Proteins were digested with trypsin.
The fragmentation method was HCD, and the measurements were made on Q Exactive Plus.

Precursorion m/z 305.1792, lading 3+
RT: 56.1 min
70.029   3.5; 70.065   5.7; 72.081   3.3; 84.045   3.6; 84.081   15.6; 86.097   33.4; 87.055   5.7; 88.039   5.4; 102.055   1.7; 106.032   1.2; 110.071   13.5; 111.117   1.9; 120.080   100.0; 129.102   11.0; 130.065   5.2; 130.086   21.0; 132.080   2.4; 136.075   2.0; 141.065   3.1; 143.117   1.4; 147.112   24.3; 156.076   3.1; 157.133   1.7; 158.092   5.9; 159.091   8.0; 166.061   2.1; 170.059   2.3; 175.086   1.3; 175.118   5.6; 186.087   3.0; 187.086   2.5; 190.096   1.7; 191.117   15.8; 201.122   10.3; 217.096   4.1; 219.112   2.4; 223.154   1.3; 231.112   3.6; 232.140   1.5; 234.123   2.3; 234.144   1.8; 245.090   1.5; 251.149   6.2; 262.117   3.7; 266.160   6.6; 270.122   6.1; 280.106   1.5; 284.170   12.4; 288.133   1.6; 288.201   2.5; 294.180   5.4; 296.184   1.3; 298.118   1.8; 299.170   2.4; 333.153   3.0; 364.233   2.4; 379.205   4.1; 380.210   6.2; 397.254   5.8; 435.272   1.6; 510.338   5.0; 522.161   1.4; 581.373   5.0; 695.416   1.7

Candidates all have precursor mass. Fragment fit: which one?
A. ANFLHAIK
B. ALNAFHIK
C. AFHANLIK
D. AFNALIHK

D
Matching b and y ions: 4 for A, 3 for B, 3 for C and 8 for D.

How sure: almost certain, 99%
Identified fragments: 120.080 Imm-F; 86.097 Imm-L/I; 147.112 y1; 130.086 y1-NH3; 191.117 a2; 84.081 Imm-K-NH3; 110.071 Imm-H; 284.170 y2; 129.102 y1-H2O; 266.160 y2-H2O; 251.149 int. IH; 158.092 int. NA-CO; 397.254 y3; 87.055 Imm-N; 581.373 y5; 510.338 y4; 262.117 int. FN; 186.087 int. NA; 333.153 b3; 364.233 int. LIH; 299.170 int. NAL; 219.112 b2; 234.123 int. FN-CO; 695.416 y6; 435.272 int. ALIH; 223.154 int. IH-CO